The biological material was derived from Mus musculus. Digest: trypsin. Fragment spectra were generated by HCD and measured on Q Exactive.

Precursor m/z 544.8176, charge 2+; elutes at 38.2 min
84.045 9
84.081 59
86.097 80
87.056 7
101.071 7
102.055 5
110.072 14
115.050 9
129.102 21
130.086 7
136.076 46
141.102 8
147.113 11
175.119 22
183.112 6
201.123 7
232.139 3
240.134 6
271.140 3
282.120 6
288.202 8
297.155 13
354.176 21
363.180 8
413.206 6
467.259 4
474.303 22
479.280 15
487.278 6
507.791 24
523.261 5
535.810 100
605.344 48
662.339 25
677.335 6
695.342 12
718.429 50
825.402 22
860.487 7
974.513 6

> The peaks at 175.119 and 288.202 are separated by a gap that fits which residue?
Difference 113.083, in line with leucine or isoleucine (L/I) (residue mass 113.084).

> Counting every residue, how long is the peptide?
Length: 8 residues.

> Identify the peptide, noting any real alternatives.
QK[+114.0429]IMSVIR
Confidence in the match: 99%

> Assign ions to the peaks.
Q-17 immonium (84.045), L/I immonium (86.097), a1 (101.071), y1 (175.119), y2 (288.202), b2-17 (354.176), b3-17 (467.259), y4 (474.303), precursor-18(2+) (535.810), y5 (605.344), y6 (718.429)